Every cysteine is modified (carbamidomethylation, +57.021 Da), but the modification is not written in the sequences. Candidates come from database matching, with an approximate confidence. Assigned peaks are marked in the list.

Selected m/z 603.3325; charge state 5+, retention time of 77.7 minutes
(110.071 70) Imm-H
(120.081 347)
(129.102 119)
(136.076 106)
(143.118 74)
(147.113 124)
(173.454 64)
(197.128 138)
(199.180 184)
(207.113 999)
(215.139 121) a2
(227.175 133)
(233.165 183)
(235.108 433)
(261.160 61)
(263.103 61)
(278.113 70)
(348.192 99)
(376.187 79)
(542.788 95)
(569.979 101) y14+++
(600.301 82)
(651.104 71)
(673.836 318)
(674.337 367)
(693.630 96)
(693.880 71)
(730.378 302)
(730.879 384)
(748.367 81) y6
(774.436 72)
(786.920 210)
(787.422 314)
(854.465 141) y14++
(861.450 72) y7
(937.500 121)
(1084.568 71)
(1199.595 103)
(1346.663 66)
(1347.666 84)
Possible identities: {"ELGITHVEAELLPHQKVEKLEEIMAR": 0.60, "none of these": 0.40}
Observed mass: 3011.626 Da
Apparently also in the isolation window: SFILFDFYQKELEK (3+), giving 147.113 is y1 | 235.108 is b2 | 348.192 is b3 | 774.436 is y6 | 937.500 is y7 | 1084.568 is y8 | 1199.595 is y9 | 1346.663 is y10

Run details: Organisms in this study: Sulfurospirillum multivorans and Sulfurospirillum cavolei NBRC 109482. Experimental condition: material: cells; extract: crude extract, short SDS gel cleanup. Protein digestion was performed with trypsin. How were the spectra acquired? On Orbitrap Fusion, using HCD.